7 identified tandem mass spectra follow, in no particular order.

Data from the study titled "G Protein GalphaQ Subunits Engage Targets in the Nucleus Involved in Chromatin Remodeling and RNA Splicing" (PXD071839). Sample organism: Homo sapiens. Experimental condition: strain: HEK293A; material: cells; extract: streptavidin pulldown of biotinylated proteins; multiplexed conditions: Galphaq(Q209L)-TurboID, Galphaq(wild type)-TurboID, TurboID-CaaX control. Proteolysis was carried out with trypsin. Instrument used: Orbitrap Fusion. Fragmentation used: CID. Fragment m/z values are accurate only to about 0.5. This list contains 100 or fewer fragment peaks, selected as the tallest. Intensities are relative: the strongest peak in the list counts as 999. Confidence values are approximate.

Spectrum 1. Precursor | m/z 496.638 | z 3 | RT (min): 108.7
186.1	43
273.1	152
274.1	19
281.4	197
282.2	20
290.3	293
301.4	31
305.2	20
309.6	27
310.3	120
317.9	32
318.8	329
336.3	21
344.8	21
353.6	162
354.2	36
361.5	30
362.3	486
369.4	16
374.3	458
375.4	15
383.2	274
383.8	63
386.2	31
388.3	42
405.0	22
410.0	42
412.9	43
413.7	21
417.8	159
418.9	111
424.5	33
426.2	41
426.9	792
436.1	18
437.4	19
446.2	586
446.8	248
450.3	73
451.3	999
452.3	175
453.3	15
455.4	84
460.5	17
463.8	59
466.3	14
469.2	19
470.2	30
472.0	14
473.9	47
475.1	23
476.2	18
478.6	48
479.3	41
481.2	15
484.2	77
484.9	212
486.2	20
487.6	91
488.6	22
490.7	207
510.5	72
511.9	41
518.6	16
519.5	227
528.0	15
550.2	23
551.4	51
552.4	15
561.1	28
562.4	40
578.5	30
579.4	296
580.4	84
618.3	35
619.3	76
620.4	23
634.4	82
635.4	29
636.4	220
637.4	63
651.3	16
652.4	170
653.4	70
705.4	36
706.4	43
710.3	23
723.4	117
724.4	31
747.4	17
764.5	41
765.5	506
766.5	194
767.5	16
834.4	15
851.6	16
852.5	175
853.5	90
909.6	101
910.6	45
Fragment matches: 451.3 -> y1 +K[+304.2071]; 579.4 -> y2 +Q; 290.3 -> y2++; 636.4 -> y3 +G; 318.8 -> y3++; 723.4 -> y4 +S; 362.3 -> y4++; 551.4 -> b2 +[+304.2071]-FV; 652.4 -> b3 +T; 765.5 -> b4 +I; 383.2 -> b4++; 852.5 -> b5 +S; 426.9 -> b5++; 909.6 -> b6 +G; 455.4 -> b6++; 519.5 -> b7++ +Q; 562.4 -> y2-NH3; 619.3 -> y3-NH3; 634.4 -> b3-H2O; 374.3 -> b4-H2O++; 417.8 -> b5-H2O++; 446.2 -> b6-H2O++; 490.7 -> p-H2O+++; 552.4 -> b2 isotope; 580.4 -> y2 isotope; 620.4 -> y3-NH3 isotope; 635.4 -> b3-H2O isotope; 637.4 -> y3 isotope; 653.4 -> b3 isotope; 724.4 -> y4 isotope; 766.5 -> b4 isotope; 853.5 -> b5 isotope; 910.6 -> b6 isotope
Hits:
1. [+304.2071]-FVTISGQK[+304.2071] (prob. 0.99)
Molecular formula: C56[13C]14H116N12[15N]4O18
Taxon: Homo sapiens
Order not shown by the fragments: F1-V2

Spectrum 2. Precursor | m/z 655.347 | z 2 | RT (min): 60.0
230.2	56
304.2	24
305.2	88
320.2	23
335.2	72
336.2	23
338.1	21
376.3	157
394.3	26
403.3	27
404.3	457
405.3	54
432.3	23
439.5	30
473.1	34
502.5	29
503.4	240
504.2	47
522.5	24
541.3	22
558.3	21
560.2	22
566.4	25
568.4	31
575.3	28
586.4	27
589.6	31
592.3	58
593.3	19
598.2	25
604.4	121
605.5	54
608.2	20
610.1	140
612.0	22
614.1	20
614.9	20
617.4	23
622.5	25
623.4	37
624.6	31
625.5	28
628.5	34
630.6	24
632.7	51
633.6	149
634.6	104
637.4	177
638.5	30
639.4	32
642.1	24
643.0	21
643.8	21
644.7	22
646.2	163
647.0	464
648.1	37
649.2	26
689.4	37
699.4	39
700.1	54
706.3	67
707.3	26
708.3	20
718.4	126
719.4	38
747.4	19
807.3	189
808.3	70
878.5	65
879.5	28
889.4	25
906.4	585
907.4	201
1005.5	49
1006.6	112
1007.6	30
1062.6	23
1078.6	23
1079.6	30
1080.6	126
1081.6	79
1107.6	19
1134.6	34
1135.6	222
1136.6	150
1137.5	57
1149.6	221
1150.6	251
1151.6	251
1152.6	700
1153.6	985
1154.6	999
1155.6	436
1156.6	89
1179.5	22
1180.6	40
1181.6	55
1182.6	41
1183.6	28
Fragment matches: 304.2 -> y2 +ER; 432.3 -> y3 +Q; 592.3 -> y4 +C[+57.0215]; 706.3 -> y5 +N; 807.3 -> y6 +T; 906.4 -> y7 +V; 404.3 -> b1 +[+304.2071]-V; 503.4 -> b2 +V; 604.4 -> b3 +T; 718.4 -> b4 +N; 878.5 -> b5 +C[+57.0215]; 1006.6 -> b6 +Q; 1135.6 -> b7 +E; 575.3 -> y4-NH3; 889.4 -> y7-NH3; 586.4 -> b3-H2O; 376.3 -> a1; 1107.6 -> a7; 646.2 -> p-H2O++; 405.3 -> b1 isotope; 504.2 -> b2 isotope; 593.3 -> y4 isotope; 605.5 -> b3 isotope; 707.3 -> y5 isotope; 719.4 -> b4 isotope; 808.3 -> y6 isotope; 879.5 -> b5 isotope; 907.4 -> y7 isotope; 1007.6 -> b6 isotope; 1136.6 -> b7 isotope
Hits:
1. [+304.2071]-VVTNC[+57.0215]QER (prob. 0.99)
Molecular formula: C47[13C]7H93N15[15N]2O18S
Taxon: Homo sapiens
Order not shown by the fragments: none

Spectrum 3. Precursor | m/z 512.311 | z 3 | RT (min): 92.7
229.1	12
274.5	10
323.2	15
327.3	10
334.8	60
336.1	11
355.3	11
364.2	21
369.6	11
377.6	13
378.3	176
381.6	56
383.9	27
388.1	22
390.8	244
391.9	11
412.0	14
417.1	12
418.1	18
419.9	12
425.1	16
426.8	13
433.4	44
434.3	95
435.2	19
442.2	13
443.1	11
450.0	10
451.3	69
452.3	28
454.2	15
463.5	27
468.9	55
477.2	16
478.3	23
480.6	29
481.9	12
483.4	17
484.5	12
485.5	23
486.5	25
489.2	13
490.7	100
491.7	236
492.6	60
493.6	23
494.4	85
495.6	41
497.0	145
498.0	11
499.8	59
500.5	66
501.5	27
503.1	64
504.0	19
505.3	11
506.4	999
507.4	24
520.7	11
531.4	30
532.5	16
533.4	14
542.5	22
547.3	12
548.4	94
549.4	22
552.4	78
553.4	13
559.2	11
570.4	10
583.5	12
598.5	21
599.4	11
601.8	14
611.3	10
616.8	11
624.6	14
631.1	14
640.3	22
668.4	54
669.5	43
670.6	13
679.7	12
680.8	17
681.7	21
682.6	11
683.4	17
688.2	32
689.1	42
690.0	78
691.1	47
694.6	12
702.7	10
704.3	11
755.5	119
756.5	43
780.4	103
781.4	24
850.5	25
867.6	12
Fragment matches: 451.3 -> y1 +K[+304.2071]; 552.4 -> y2 +T; 780.4 -> y4 +PM; 390.8 -> y4++; 531.4 -> b2 +[+304.2071]-LL; 668.4 -> b3 +H; 755.5 -> b4 +S; 378.3 -> b4++; 434.3 -> y5++ or y1-NH3; 506.4 -> p-H2O+++; 452.3 -> y1 isotope; 553.4 -> y2 isotope; 756.5 -> b4 isotope; 781.4 -> y4 isotope
Hits:
1. [+304.2071]-LLHSPMTK[+304.2071] (prob. 0.99)
Molecular formula: C57[13C]14H121N13[15N]4O17S
Taxon: Homo sapiens
Order not shown by the fragments: L1-L2, P5-M6

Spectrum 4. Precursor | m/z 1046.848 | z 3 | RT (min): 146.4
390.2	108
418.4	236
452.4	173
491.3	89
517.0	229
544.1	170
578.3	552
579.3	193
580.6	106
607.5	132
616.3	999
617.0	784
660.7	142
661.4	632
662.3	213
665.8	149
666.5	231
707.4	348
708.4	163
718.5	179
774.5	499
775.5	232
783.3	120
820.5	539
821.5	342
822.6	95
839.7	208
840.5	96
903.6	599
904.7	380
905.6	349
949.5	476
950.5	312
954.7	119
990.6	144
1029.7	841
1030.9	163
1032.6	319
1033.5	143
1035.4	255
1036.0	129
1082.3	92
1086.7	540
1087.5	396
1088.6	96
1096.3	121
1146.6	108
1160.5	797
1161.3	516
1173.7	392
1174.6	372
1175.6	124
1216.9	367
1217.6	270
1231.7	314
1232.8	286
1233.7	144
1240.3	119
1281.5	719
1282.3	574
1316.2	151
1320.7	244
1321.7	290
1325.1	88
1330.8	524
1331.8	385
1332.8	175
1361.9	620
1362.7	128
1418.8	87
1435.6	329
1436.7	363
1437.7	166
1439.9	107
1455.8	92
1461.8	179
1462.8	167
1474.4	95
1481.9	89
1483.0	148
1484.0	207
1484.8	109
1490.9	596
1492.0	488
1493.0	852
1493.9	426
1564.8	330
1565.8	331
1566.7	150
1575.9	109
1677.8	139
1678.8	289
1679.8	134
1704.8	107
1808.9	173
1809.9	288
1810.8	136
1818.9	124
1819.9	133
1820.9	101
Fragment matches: 390.2 -> y3 +QSR; 491.3 -> y4 +T; 578.3 -> y5 +S; 707.4 -> y6 +E; 820.5 -> y7 +L; 949.5 -> y8 +E; 1086.7 -> y9 +H; 1173.7 -> y10 +S; 1320.7 -> y11 +F; 1435.6 -> y12 +D; 718.5 -> y12++; 1564.8 -> y13 +E; 1677.8 -> y14 +L; 839.7 -> y14++; 1808.9 -> y15 +M; 954.7 -> y16++ +V; 418.4 -> b1 +[+304.2071]-I; 661.4 -> b4 +GGE; 774.5 -> b5 +L; 903.6 -> b6 +E; 1032.6 -> b7 +E; 1231.7 -> b9 +QA; 1330.8 -> b10 +V; 1461.8 -> b11 +M; 1818.9 -> b14 +LED; 1216.9 -> b19++; 1281.5 -> b20++ +E; 1483.0 -> b24++; 660.7 -> y17+++ or y11++; 579.3 -> y5 isotope; 662.3 -> b4 isotope; 708.4 -> y6 isotope; 775.5 -> b5 isotope; 821.5 -> y7 isotope; 904.7 -> b6 isotope; 950.5 -> y8 isotope; 1033.5 -> b7 isotope; 1087.5 -> y9 isotope; 1232.8 -> b9 isotope; 1331.8 -> b10 isotope; 1436.7 -> y12 isotope; 1462.8 -> b11 isotope; 1565.8 -> y13 isotope; 1819.9 -> b14 isotope
Hits:
1. [+304.2071]-IGGELEEQAVMLEDFSHELESTQSR (prob. 0.99)
Molecular formula: C127[13C]7H213N33[15N]2O49S
Taxon: Homo sapiens
Order not shown by the fragments: G2-E4, Q8-A9, Q23-S24

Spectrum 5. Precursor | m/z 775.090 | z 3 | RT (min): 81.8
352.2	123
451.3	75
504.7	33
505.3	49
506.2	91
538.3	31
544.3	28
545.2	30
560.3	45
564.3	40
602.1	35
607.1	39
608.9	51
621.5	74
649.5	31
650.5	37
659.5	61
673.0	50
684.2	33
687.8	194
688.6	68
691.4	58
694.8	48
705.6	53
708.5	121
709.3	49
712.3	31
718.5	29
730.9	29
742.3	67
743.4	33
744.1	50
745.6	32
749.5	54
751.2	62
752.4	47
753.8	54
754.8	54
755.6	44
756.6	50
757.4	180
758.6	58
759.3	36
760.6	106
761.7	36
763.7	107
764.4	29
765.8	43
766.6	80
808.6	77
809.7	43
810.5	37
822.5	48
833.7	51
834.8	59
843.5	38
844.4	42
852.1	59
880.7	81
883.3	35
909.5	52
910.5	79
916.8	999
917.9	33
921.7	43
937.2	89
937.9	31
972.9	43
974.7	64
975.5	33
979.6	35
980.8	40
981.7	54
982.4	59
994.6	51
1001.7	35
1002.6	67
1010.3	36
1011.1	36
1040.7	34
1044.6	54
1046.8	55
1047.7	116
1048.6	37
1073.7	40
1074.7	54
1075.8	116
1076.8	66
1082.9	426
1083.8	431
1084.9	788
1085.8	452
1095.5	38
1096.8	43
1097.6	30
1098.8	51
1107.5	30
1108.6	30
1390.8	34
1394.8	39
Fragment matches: 451.3 -> y1 +K[+304.2071]; 564.3 -> y2 +L; 621.5 -> y3 +G; 979.6 -> y7; 505.3 -> b2 +[+304.2071]-AE; 880.7 -> b14++; 937.2 -> b15++ +L; 763.7 -> b11-H2O++; 708.5 -> y4 or b10++
Hits:
1. [+304.2071]-AEAERPEEQAEASGLK[+304.2071] (prob. 0.90)
Molecular formula: C86[13C]14H165N23[15N]4O35
Taxon: Homo sapiens
Order not shown by the fragments: A1-E2, A3-Q9, A10-S13

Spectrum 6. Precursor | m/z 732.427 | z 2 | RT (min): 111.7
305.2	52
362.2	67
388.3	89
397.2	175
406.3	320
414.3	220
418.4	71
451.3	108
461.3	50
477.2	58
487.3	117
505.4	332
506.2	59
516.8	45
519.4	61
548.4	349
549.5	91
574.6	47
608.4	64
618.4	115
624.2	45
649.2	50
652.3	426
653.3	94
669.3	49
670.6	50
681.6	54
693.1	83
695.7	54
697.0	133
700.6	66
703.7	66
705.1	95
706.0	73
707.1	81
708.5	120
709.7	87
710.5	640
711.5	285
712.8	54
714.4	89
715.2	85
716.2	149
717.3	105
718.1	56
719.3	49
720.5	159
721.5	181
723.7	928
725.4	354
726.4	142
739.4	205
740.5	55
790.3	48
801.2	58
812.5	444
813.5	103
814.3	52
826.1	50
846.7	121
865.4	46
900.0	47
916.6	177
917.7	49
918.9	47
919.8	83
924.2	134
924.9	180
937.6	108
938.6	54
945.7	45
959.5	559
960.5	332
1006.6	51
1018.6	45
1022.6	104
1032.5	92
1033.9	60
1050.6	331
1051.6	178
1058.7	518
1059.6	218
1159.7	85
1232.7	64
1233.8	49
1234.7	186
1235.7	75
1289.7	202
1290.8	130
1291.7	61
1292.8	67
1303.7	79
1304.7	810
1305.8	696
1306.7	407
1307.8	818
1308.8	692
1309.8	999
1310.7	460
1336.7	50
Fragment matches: 414.3 -> y4; 725.4 -> y7 +PTL; 812.5 -> y8 +S; 959.5 -> y9 +F; 1058.7 -> y10 +V; 406.3 -> b1 +[+304.2071]-T; 505.4 -> b2 +V; 652.3 -> b3 +F; 739.4 -> b4 +S; 937.6 -> b6 +PT; 1050.6 -> b7 +L; 1289.7 -> b10 +PAA; 397.2 -> y4-NH3; 708.5 -> y7-NH3; 487.3 -> b2-H2O; 721.5 -> b4-H2O; 1032.5 -> b7-H2O; 723.7 -> p-H2O++; 506.2 -> b2 isotope; 653.3 -> b3 isotope; 726.4 -> y7 isotope; 740.5 -> b4 isotope; 813.5 -> y8 isotope; 938.6 -> b6 isotope; 960.5 -> y9 isotope; 1051.6 -> b7 isotope; 1059.6 -> y10 isotope; 1290.8 -> b10 isotope
Hits:
1. [+304.2071]-TVFSPTLPAAR (prob. 0.99)
Molecular formula: C61[13C]7H111N15[15N]2O18
Taxon: Homo sapiens
Order not shown by the fragments: P5-T6, P8-A10

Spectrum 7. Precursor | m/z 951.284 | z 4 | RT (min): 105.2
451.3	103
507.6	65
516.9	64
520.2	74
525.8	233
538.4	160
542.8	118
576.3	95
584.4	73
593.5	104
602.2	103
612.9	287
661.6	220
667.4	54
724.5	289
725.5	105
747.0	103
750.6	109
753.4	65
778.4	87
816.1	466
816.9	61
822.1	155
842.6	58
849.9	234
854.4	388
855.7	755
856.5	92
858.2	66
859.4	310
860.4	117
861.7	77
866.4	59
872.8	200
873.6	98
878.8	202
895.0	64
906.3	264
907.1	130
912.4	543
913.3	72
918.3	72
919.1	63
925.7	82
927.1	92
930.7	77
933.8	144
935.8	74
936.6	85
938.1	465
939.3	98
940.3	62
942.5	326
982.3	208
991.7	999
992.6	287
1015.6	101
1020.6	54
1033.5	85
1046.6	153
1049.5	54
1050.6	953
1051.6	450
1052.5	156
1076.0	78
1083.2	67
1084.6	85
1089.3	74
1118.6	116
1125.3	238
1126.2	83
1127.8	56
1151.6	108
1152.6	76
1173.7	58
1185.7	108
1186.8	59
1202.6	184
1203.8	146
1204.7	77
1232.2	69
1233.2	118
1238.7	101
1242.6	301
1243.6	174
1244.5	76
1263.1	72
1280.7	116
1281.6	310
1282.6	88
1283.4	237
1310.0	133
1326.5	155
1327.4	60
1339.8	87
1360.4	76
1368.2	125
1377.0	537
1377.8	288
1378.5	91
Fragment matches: 451.3 -> y1 +K[+304.2071]; 538.4 -> y2 +S; 667.4 -> y3 +E; 724.5 -> y4 +G; 1050.6 -> y7 +PTQ; 525.8 -> y7++; 1151.6 -> y8 +T; 576.3 -> y8++; 1238.7 -> y9 +S; 1280.7 -> y19++; 854.4 -> y19+++; 859.4 -> b7; 1084.6 -> b10 +PGA; 1185.7 -> b11 +T; 1242.6 -> b12 +G; 991.7 -> b16++; 1125.3 -> b19++ +PAV; 1326.5 -> b23++; 1377.0 -> b24++ +T; 1339.8 -> y10 or b13; 725.5 -> y4 isotope; 860.4 -> b7 isotope; 1051.6 -> y7 isotope; 1152.6 -> y8 isotope; 1186.8 -> b11 isotope; 1243.6 -> b12 isotope
Hits:
1. [+304.2071]-GSAPAGNPGATGPPLK[+304.2071]PAVTLTSTPTQGESK[+304.2071] (prob. 0.99)
Molecular formula: C148[13C]21H280N38[15N]6O53
Taxon: Homo sapiens
Order not shown by the fragments: G1-N7, P8-A10, P13-K16, P17-V19, T20-T22, P25-Q27